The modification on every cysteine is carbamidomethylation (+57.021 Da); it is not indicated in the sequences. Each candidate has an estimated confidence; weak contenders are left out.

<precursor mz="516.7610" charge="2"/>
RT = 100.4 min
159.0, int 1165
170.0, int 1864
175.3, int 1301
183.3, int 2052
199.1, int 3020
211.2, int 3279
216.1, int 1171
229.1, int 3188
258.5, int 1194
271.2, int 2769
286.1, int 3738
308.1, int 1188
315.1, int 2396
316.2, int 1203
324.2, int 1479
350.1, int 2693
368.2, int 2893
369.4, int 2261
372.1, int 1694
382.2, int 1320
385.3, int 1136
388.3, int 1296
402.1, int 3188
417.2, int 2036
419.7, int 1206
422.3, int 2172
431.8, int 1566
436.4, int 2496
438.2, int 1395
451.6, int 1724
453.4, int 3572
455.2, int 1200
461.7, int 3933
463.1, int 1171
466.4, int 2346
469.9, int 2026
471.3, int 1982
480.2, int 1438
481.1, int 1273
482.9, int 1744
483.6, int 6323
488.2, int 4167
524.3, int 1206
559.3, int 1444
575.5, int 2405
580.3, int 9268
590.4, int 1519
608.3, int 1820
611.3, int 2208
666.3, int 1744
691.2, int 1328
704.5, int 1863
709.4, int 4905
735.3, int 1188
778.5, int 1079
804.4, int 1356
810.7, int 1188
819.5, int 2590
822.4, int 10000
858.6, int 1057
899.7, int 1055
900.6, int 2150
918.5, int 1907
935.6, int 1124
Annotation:
422.3	y3 +SCR
580.3	y5 +GT
709.4	y6 +E
822.4	y7 +L
935.6	y8 +I
211.2	b2 +PI
324.2	b3 +L
453.4	b4 +E
611.3	b6 +GT
858.6	b8 +SC
804.4	y7-H2O
918.5	y8-NH3
183.3	a2
Sequences that fit:
#1 PILEGTSCR: 0.99
Modified residues: only the fixed ones
Precursor mass error: +0.5 ppm
Cleavages seen: 6 of 8
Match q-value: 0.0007
Source protein: Complement component C8 alpha chain (C8A, P07357)
Taxon: Homo sapiens
Measured neutral mass: 1031.507 Da
Order not fixed by the main ion series: G5-T6, S7-C8

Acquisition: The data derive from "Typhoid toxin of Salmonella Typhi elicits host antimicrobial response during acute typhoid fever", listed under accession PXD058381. Source species: Homo sapiens. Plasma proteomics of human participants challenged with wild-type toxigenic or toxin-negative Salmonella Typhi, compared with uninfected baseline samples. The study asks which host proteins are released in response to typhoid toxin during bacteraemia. Plasma immunodepleted of 14 abundant proteins (MARS-14), acetone precipitated, S-Trap trypsin digestion; nanoLC (125 min gradient, C18) on Orbitrap Elite, label-free quantification with MaxQuant. Sample details: material: blood plasma, immunodepleted of 14 abundant proteins. Digestion enzyme: trypsin. MS2 spectra: CID, acquired on LTQ Orbitrap Elite. Fragments were measured at unit resolution, so match them within 0.5 m/z.